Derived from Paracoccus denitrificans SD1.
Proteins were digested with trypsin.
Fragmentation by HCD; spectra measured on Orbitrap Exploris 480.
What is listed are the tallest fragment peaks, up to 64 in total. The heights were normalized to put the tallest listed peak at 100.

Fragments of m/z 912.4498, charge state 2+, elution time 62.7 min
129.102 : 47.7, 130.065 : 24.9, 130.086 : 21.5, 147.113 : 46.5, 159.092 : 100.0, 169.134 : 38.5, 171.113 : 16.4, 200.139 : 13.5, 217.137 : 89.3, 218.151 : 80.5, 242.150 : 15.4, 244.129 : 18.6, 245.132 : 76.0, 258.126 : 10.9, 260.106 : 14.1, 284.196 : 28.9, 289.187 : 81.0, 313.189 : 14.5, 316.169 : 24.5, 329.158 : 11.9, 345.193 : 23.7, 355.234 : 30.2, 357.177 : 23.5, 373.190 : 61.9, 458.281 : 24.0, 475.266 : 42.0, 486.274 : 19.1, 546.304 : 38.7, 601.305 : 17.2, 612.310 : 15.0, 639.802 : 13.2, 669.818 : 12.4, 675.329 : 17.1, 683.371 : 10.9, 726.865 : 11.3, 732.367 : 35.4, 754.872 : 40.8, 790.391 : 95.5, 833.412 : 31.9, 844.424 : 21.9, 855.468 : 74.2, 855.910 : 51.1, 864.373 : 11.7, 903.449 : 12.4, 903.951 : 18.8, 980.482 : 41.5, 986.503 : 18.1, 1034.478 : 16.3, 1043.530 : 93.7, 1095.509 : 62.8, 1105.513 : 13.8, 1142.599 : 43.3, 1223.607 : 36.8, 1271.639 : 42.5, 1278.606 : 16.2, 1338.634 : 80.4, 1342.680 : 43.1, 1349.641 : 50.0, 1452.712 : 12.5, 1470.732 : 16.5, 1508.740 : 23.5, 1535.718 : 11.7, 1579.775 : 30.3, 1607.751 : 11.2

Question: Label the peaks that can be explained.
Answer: immonium W (159.092), y15^2 (790.391), a2 (217.137), y3 (289.187), y2 (218.151), y12 (1338.634), b2 (245.132), y10 (1095.509), b4 (373.190), y16^2 (855.910), b13 (1349.641), y1-18 (129.102), y1 (147.113), y4 (475.266), y9 (980.482), y14^2 (754.872), y5 (546.304), y11 (1223.607), y7 (732.367), y8 (833.412), y15 (1579.775), b3 (316.169), a5 (458.281), a4 (345.193), AGID internal (357.177), y14 (1508.740), b8 (844.424), y1-17 (130.086), b5 (486.274), precursor-18^2 isotope (903.951), DK internal (244.129), b6 (601.305), b13^2 (675.329), GI internal (171.113), b12 (1278.606), AGI internal (242.150), y11^2 (612.310), MAG internal (260.106), y2-18 (200.139), b12^2 (639.802), y12^2 (669.818), precursor-18^2 (903.449), AWA internal (329.158), b14 (1535.718)

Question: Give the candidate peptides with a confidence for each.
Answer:
1. IMAGIDKDFTGEAWAAK (secure, 99%)

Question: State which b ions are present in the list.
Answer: b2, b3, b4, b5, b6, b8, b12, b13 and b14.

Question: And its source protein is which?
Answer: Energy-dependent translational throttle protein EttA (ettA, A1B3K6), residues 53 to 69.